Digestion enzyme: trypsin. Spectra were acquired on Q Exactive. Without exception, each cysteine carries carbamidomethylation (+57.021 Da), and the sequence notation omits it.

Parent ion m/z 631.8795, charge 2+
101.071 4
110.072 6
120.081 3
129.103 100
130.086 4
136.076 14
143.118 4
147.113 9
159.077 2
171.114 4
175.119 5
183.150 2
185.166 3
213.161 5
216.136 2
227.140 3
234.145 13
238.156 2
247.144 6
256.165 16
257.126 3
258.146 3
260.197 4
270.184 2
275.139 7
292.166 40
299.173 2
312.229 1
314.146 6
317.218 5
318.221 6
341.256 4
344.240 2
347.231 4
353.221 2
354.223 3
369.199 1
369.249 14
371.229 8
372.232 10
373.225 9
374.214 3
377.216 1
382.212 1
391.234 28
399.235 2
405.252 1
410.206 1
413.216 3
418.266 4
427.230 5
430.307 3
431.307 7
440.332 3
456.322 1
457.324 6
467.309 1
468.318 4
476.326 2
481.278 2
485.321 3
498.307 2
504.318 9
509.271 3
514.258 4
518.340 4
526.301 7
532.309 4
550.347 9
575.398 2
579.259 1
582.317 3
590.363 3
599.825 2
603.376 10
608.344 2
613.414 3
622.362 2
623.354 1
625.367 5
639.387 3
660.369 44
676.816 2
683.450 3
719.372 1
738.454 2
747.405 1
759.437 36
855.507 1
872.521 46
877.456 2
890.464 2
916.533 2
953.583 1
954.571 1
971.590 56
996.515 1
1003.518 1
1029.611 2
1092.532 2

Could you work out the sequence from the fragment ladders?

Precursor (2+) at m/z 631.8795: neutral mass 1261.744 Da.

From the C-terminus, the y series, with water plus one proton (19.018) as its origin:
y1 147.113: +128.095 = K
y2 234.145: +87.032 = S
y3 347.231: +113.086 = L/I
y4 418.266: +71.035 = A
y5 532.309: +114.043 = N
y ion 660.369: +128.060 = a gap that may be Q, or A + G (this step gives no order)
y ion 759.437: +99.068 = V
y ion 872.521: +113.084 = L/I
y ion 971.590: +99.069 = V
Remainder from the last y ion to MH+: 291.16 = a gap that may be K + Y (this step gives no order)

Starting from a proton (1.007), the b series reads from the N-terminus:
b2 292.166: +291.159 = a gap that may be K + Y (this step gives no order)
b3 391.234: +99.068 = V
b4 504.318: +113.084 = L/I
b ion 916.533: +412.215 = an unresolved gap
b ion 1029.611: +113.078 = L/I
From: last b ion; to: whole peptide (MH+ - H2O); difference: 215.13 = a gap that may be K + S (this step gives no order)

Sequence with mass gaps: [gap 291.159]VLV[gap 128.060]NALSK. Read L as L or I.

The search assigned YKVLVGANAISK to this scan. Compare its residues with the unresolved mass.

Gap 291.159 -> YK (291.158)
Gap 128.060 -> GA (128.059)
The whole peptide comes to 1261.739 Da, against 1261.744 measured.

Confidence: 0.99
Peak identities:
* 129.103 = y1-H2O
* 130.086 = y1-NH3
* 136.076 = Y immonium
* 147.113 = y1
* 185.166 = internal VL-CO
* 213.161 = internal VL
* 216.136 = y2-H2O
* 234.145 = y2
* 257.126 = internal ANA
* 270.184 = internal LVG
* 275.139 = b2-NH3
* 292.166 = b2
* 299.173 = internal NAI
* 312.229 = internal VLV
* 314.146 = internal GANA
* 341.256 = internal KVL
* 347.231 = y3
* 369.249 = internal VLVG
* 373.225 = b3-H2O
* 391.234 = b3
* 418.266 = y4
* 476.326 = a4
* 504.318 = b4
* 532.309 = y5
* 550.347 = y11^2+
* 660.369 = y7
* 759.437 = y8
* 872.521 = y9
* 916.533 = b9
* 953.583 = y10-H2O
* 954.571 = y10-NH3
* 971.590 = y10
* 1029.611 = b10